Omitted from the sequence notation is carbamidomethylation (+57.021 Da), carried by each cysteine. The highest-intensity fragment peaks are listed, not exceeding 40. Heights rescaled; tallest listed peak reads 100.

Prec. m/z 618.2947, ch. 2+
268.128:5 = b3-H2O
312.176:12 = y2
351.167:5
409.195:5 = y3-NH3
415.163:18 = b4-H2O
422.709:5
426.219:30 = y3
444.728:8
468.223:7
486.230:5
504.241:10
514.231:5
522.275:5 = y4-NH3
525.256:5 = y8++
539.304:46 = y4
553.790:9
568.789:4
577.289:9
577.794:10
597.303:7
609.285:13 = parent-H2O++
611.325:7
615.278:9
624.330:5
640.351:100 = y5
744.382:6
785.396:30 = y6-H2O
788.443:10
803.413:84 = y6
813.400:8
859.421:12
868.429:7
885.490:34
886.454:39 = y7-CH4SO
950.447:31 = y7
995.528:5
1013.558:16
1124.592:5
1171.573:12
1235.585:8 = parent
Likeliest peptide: EGVM[Oxidation]YTINHR
Chance of being right: 99%
Molecular formula: C52H82N16O17S
Cleavages seen: 7 of 9
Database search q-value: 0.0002

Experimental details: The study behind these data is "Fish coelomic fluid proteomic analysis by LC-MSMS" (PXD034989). The peptides come from proteins digested with trypsin. MS used: timsTOF Pro.